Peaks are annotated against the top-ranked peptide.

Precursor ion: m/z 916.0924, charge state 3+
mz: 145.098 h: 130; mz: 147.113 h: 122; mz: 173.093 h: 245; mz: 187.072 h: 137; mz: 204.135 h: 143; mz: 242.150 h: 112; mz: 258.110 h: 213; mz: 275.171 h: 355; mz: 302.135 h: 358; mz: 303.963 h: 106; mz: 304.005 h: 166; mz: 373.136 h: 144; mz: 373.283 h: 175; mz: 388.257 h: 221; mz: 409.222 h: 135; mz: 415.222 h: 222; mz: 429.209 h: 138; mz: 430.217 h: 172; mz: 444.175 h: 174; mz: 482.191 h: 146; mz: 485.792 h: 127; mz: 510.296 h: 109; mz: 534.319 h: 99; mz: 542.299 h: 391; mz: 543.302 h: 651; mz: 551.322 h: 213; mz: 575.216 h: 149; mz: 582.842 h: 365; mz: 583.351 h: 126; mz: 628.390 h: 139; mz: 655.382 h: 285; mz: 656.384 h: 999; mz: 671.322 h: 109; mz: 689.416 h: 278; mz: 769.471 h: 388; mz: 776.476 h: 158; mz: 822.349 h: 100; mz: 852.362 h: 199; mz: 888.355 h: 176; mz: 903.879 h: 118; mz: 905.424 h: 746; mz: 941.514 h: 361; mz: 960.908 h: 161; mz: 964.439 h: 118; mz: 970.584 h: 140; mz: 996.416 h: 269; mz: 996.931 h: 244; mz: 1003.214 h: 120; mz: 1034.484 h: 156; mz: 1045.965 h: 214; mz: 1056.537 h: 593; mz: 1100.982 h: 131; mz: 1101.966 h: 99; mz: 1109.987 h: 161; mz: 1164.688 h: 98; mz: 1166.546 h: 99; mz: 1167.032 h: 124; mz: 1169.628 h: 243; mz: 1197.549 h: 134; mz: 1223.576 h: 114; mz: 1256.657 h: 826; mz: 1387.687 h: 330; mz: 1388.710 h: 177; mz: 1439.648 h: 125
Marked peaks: a2 at 145.10 | b2 at 173.09 | b3 at 302.14 | y3 at 409.22 | b4 at 415.22 | b5-H2O at 510.30 | y5 at 671.32 | y14^2 at 822.35 | y15^2 at 903.88 | y7 at 905.42 | y16^2 at 960.91 | y17^2 at 996.42 | y8 at 1034.48 | y18^2 at 1045.97 | y19-H2O^2 at 1100.98 | y19^2 at 1109.99 | y20^2 at 1166.55 | y9 at 1197.55 | y12 at 1439.65
Top candidate: TAELLQVANYGM[Oxidation]GGQYEPHFDFSR [99%]
PTMs: oxidation on M12
Explained intensity: 26%
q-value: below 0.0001
Species: Bos taurus
Neutral mass: 2745.255 Da
Apparently also in the isolation window: GEADAMSLDGGYLYIAGK (2+, m/z 915.93): y1 at 147.11 | b2 at 187.07 | y2 at 204.14 | b3 at 258.11 | y3 at 275.17 | b4 at 373.14 | y4 at 388.26 | b5 at 444.18 | y5 at 551.32 | b6 at 575.22 | y9 at 941.51 | y10 at 1056.54 | y11 at 1169.63 | y12 at 1256.66

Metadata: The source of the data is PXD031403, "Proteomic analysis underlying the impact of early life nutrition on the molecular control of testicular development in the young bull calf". This sample is of Bos taurus origin. Sample conditions: material: testes parenchyma. The sample was digested using trypsin. How were the spectra acquired? On Q Exactive, using HCD.